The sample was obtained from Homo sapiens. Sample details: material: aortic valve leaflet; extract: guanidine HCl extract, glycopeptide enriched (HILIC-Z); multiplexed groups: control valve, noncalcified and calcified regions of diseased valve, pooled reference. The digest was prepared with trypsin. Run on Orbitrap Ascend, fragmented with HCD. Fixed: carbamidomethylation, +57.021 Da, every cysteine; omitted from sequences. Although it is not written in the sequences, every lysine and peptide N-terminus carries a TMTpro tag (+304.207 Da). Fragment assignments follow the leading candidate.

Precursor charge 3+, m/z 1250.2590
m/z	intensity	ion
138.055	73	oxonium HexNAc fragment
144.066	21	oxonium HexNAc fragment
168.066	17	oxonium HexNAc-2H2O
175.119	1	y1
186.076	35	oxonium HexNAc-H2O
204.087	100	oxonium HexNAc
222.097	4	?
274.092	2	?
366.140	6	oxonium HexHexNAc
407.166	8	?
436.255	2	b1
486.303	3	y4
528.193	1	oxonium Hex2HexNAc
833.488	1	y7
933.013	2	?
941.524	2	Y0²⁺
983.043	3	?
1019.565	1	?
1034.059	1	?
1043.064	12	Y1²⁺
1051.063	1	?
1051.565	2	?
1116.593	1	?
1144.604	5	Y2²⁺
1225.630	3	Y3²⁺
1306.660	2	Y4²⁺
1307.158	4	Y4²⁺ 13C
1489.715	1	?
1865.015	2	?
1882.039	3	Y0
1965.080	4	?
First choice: MIENGSLSFLPTLR plus an N-glycan near 1867 Da; its composition is open - probable, 90%